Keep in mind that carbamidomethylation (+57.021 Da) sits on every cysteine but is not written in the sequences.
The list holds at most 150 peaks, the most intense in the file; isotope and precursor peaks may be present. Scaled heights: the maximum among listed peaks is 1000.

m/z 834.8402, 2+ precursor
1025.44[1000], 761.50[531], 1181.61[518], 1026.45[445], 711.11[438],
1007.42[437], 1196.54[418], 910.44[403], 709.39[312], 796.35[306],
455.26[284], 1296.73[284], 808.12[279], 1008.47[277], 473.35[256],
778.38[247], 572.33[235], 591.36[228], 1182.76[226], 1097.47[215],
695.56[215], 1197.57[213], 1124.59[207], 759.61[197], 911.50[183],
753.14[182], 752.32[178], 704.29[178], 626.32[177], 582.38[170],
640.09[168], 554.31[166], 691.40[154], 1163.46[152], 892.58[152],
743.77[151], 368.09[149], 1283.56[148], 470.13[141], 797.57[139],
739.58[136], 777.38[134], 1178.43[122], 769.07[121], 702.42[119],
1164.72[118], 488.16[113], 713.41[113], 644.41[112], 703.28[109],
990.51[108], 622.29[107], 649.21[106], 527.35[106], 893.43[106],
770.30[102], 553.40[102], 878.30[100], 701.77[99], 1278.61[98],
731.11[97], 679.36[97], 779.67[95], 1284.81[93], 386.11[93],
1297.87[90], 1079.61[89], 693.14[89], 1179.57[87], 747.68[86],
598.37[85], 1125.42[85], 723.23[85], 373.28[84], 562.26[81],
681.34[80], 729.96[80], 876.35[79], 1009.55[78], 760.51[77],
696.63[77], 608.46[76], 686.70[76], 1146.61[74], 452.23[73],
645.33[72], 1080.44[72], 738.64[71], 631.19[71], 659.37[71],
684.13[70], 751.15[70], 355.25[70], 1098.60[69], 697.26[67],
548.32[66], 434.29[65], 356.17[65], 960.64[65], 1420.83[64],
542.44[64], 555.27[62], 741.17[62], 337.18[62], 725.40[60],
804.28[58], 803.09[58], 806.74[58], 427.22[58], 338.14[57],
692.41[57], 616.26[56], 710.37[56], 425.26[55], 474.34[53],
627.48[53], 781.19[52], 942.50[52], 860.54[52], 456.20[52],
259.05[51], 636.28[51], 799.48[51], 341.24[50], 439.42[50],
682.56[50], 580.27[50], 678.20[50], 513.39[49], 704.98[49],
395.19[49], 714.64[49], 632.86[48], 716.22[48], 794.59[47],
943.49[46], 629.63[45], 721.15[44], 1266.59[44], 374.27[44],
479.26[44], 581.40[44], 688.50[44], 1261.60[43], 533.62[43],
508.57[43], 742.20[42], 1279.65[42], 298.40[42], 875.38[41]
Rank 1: GGEEDGVDNSHVSHTE (99%)
PTMs: none
Formula: C65H97N21O31
Precursor error: -0.1 ppm
Explained intensity: 46%
Protein: Fructose-bisphosphate aldolase (fba1, P36580)
Organism: Schizosaccharomyces pombe
Neutral mass: 1667.666 Da
Order not fixed by the main ion series: G1-E3
Peak assignments:
355.25 b4-H2O
373.28 b4
386.11 y3
455.26 y4-H2O
470.13 b5-H2O
473.35 y4
474.34 y4 iso1
488.16 b5
572.33 y5
591.36 y11^2
616.26 a7
626.32 b7-H2O
627.48 b7-H2O iso1
644.41 b7
691.40 y6-H2O
692.41 y6-H2O iso1
709.39 y6
710.37 y6 iso1
711.11 b14^2
713.41 y13^2
761.50 b15^2
796.35 y7
910.44 y8
911.50 y8 iso1
942.50 b10-H2O
1025.44 y9
1026.45 y9 iso1
1097.47 b11
1098.60 b11 iso1
1124.59 y10
1125.42 y10 iso1
1181.61 y11
1182.76 y11 iso1
1196.54 b12
1197.57 b12 iso1
1266.59 b13-NH3
1278.61 y12-H2O
1283.56 b13
1296.73 y12
1297.87 y12 iso1

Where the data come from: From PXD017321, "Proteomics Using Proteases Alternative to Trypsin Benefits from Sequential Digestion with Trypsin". Species: Schizosaccharomyces pombe OY26. MS2 spectra: CID, acquired on LTQ Orbitrap Elite. Fragment masses are of low resolution, good to about 0.5 m/z.